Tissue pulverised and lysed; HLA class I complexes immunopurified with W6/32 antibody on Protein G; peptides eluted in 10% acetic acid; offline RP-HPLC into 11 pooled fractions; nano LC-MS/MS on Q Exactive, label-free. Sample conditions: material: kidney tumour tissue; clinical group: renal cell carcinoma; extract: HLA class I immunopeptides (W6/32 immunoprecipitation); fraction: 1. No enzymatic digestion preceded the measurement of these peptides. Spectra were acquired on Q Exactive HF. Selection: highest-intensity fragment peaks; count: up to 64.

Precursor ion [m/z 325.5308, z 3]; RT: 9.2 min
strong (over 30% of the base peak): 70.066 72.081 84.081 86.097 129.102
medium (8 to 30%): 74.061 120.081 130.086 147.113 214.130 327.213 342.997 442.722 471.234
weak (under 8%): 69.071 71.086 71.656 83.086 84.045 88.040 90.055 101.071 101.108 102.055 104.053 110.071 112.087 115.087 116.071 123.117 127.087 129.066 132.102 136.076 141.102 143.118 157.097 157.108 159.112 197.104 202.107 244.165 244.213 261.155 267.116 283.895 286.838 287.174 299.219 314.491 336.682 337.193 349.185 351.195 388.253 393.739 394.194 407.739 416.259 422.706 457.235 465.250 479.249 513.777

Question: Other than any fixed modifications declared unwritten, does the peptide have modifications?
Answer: Modifications to report: none.

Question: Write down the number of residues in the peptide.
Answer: Length: 9 residues.

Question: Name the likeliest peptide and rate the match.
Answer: {"GRLPYKAGL": "95%"}

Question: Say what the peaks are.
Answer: 70.066 = imm. P | 84.081 = imm. K-NH3 | 86.097 = imm. L/I | 101.108 = imm. K | 112.087 = imm. R-NH3 | 132.102 = y1 | 136.076 = imm. Y | 197.104 = b2-NH3 | 214.130 = b2 | 299.219 = a3 | 327.213 = b3 | 388.253 = y4 | 393.739 = b7++

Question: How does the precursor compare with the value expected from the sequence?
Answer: A theoretical m/z of 325.5309 puts the error at -0.3 ppm.

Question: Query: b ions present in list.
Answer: b2, b3 and b7.